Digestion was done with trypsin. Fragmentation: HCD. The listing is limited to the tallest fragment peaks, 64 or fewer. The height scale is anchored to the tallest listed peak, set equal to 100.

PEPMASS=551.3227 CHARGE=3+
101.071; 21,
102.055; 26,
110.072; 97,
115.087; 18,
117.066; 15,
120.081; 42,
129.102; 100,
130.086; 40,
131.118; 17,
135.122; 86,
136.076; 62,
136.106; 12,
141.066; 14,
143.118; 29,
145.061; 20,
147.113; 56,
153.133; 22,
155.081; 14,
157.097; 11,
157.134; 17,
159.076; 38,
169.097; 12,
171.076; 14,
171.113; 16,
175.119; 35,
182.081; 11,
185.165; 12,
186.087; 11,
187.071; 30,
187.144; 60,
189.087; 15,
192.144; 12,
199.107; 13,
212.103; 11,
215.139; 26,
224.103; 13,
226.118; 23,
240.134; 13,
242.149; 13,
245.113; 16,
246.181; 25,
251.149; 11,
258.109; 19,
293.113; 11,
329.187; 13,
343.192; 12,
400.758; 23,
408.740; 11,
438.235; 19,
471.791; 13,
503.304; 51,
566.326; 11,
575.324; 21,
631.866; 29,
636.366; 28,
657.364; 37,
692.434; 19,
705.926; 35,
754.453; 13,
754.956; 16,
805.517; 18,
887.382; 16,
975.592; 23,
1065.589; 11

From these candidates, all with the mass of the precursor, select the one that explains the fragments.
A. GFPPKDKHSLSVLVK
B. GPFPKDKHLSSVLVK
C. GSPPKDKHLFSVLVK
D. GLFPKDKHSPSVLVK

Answer: C
The matched b and y ions number 2 for A, 3 for B, 8 for C and 3 for D.

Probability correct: 99%
Peak labels:
  110.072 imm(H)
  117.066 a2
  120.081 imm(F)
  129.102 y1-18
  130.086 y1-17
  145.061 b2
  147.113 y1
  224.103 b3-18
  246.181 y2
  438.235 PPKD internal
  471.791 y8(2+)
  503.304 y13(3+)
  566.326 PPKDK internal
  692.434 y6
  705.926 y12(2+)
  754.453 y13(2+)
  754.956 y13(2+) 13C
  805.517 y7